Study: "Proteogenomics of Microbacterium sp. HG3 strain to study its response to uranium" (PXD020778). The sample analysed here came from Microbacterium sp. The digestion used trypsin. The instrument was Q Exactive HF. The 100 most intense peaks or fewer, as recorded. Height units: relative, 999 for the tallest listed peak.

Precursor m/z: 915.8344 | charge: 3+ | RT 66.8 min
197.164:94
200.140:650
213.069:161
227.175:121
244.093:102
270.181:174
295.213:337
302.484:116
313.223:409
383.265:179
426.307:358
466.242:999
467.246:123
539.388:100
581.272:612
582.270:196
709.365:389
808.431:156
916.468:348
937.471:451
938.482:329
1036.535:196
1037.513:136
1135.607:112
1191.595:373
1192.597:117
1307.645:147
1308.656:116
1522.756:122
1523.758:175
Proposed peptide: AKLILTNEVAGLGSAGDVVEVKN(deam)GYAR [confident]
Mods: deamidation on N23
Precursor mass error: +3.8 ppm
Matched intensity: 79%
Bond coverage: 13 of 26
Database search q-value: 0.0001
Source protein: 50S ribosomal protein L9 (rplI, A0ACD4B6M7)
Order not fixed by the main ion series: A1-K2, T6-L12, G13-A15, G16-D17, G24-R27
Explained peaks: b2 (200.140), int. LI (227.175), int. NE (244.093), b3-18 (295.213), b3 (313.223), b4 (426.307), y4 (466.242), y4 M+1 (467.246), b5 (539.388), y5 (581.272), y5 M+1 (582.270), y6 (709.365), y7 (808.431), y8 (937.471), y8 M+1 (938.482), y9 (1036.535), y10 (1135.607), y12 (1307.645), y12 M+1 (1308.656), y15 (1522.756), y15 M+1 (1523.758)